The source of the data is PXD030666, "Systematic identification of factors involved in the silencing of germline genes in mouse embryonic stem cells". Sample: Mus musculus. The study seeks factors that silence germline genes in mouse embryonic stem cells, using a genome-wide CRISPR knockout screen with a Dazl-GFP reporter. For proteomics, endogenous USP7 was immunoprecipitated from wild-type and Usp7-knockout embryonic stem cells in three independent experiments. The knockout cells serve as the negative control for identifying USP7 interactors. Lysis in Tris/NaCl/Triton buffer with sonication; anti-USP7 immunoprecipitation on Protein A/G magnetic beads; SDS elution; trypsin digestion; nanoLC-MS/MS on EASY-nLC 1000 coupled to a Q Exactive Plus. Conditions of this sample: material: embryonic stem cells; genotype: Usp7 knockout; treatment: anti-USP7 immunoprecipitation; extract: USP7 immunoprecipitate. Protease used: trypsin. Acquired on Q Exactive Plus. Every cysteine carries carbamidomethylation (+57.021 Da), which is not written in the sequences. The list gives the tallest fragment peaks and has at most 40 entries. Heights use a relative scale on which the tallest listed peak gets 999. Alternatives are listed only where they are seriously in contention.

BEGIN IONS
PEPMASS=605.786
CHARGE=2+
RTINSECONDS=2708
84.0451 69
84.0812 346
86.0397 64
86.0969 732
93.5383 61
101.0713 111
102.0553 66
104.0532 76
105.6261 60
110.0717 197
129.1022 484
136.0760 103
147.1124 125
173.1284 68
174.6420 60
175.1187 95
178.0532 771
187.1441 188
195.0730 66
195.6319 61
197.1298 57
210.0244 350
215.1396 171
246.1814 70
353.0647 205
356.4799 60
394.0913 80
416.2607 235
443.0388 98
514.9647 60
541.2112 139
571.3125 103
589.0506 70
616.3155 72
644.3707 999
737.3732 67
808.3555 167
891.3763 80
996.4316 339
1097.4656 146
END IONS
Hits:
  ITGMSSEGSDVK [highly likely]
Theoretical neutral mass: 1209.5547 Da
Intensity explained: 41%
Species: Mus musculus
Observed mass: 1209.557 Da
Order not shown by the fragments: G3-M4, S5-D10
Fragment annotation: 147.11 y1, 246.18 y2, 808.36 y8, 996.43 y10, 1097.47 y11, 215.14 b2, 129.10 y1-H2O, 197.13 b2-H2O, 187.14 a2, 84.05 E-H2O immonium, 84.08 K-NH3 immonium, 86.10 L/I immonium, 102.06 E immonium, 104.05 M immonium